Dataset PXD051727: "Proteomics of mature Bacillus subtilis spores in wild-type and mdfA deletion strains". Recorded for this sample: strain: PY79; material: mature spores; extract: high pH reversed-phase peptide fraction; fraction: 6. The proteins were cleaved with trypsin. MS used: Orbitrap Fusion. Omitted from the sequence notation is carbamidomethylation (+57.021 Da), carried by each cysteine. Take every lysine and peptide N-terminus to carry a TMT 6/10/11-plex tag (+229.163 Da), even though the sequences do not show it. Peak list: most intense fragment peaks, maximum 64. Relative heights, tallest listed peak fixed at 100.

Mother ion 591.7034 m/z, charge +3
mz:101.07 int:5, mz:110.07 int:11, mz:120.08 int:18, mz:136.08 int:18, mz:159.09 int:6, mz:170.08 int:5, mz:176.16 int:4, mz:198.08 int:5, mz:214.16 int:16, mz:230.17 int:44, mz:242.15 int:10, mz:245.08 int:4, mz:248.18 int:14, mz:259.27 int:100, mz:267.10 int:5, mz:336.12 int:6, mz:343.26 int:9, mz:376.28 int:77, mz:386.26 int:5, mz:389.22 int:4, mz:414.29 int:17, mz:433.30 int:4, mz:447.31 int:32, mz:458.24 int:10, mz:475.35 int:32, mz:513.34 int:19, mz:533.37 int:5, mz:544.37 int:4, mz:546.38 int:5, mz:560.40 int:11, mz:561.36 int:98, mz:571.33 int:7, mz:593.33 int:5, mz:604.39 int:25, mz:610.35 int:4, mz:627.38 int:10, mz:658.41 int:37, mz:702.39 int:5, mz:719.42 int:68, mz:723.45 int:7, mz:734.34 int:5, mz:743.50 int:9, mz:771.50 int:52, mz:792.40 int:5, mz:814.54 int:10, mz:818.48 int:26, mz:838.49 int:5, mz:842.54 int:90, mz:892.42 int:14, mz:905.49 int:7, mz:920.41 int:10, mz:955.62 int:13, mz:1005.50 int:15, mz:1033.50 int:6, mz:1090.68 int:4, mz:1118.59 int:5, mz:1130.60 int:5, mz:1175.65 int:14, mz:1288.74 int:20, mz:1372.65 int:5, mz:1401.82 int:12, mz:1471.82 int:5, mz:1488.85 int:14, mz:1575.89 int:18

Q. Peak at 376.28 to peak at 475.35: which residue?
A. gap=99.07; residue=valine (V); residue mass=99.07

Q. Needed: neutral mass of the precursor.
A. 1772.088 Da, obtained as 3 × (m/z − 1.00728).

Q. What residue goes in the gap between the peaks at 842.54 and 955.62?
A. gap=113.08; residue=leucine or isoleucine (L/I); residue mass=113.08

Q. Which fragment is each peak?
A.
120.08: F immonium
230.17: intact tag
245.08: internal DE
343.26: b(1)+
376.28: y(1)+
414.29: b(2)+
475.35: y(2)+
533.37: a(3)+
561.36: b(3)+
604.39: y(3)+
658.41: b(4)+
702.39: y(4)-NH3+
719.42: y(4)+
743.50: a(5)+
771.50: b(5)+
814.54: a(6)+
818.48: y(5)+
842.54: b(6)+
955.62: b(7)+

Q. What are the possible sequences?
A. LAFPLAIVDEVK, probability 99%

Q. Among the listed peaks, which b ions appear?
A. b1, b2, b3, b4, b5, b6 and b7.

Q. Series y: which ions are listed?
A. y1, y2, y3, y4 and y5.